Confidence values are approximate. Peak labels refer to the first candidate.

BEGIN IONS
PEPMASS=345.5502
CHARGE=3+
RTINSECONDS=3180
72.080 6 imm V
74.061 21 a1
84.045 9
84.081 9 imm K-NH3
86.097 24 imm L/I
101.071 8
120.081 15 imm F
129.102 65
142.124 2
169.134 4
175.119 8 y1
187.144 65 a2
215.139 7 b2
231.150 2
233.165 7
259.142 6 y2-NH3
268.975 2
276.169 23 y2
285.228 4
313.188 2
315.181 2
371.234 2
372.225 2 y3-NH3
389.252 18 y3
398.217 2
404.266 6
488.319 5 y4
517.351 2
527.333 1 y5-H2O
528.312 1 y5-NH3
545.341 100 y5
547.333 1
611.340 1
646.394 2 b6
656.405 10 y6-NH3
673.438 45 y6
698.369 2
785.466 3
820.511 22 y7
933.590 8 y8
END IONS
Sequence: TLFKGVITR
Confidence: very high, 99%
Other candidates: n/a
Calculated monoisotopic mass: 1033.6284 Da
Bonds covered: 8 of 8
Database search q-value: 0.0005
Residues whose order the peaks leave open: none

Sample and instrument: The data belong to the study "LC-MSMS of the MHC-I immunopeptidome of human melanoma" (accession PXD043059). The sample was sourced from Homo sapiens. Sample conditions: extract: MHC class I immunoprecipitated peptides. Protease: none. Measured on orbitrap.